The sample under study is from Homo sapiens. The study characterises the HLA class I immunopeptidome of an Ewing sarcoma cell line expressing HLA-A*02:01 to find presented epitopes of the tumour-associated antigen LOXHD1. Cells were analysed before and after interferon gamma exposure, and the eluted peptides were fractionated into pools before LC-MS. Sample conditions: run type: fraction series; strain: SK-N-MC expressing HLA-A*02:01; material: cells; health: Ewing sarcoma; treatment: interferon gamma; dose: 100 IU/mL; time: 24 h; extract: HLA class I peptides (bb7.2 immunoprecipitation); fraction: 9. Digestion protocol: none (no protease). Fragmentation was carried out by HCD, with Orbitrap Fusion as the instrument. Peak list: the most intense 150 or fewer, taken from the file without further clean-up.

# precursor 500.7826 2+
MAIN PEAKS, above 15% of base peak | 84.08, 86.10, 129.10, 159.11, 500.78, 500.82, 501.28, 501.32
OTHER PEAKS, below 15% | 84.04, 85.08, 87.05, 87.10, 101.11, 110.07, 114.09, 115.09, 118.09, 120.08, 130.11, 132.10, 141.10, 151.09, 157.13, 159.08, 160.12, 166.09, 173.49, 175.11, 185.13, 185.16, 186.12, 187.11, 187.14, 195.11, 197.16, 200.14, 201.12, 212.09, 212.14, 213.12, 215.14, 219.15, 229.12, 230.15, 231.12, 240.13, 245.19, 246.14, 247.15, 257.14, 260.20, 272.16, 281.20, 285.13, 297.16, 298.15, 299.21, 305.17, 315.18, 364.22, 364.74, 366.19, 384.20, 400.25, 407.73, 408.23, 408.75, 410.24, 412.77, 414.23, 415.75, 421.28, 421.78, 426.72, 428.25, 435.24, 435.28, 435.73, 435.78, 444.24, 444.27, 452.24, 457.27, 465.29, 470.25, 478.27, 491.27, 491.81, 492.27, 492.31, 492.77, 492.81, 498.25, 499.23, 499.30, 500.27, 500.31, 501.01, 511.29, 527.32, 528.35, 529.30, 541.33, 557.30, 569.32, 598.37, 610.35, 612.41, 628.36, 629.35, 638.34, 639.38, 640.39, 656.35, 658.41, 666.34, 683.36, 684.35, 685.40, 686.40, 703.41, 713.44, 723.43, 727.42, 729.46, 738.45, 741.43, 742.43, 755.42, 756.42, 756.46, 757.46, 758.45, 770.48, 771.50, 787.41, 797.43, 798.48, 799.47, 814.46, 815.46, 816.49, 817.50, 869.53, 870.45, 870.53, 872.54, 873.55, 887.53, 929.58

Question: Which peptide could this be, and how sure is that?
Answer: SVGKHFVNL
ID confidence: 99%

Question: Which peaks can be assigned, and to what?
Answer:
y1 +L	132.10
y2 +N	246.14
y5 +HFV	629.35
y7 +GK	814.46
y7²⁺	407.73
y8²⁺ +V	457.27
b2 +SV	187.11
b6	656.35
b7 +V	755.42
b8²⁺ +N	435.24
y1-H2O	114.09
y2-NH3	229.12
y7-NH3	797.43
b5-H2O	491.27
b6-H2O	638.34
b8-NH3²⁺	426.72
a2	159.11
a7	727.42
parent²⁺	500.78
internal-HFV	384.20
internal-GKHF	470.25
internal-HFVN	498.25
imm K-NH3	84.08
imm L/I	86.10
imm N	87.05
imm K	101.11
imm H	110.07
imm F	120.08
imm K-NH3 13C	85.08
imm L/I 13C	87.10
a2 13C	160.12
y2 13C	247.15
y7²⁺ 13C	408.23
b5-H2O 13C	492.27
parent²⁺ 13C	501.28
y7 13C	815.46
Likely co-fragmented peptide: ALSEKLARL, charge 2, m/z 500.81; its peaks: b2 185.13, b3 272.16, b5 529.30, y6 729.46, y7 816.49, y8 929.58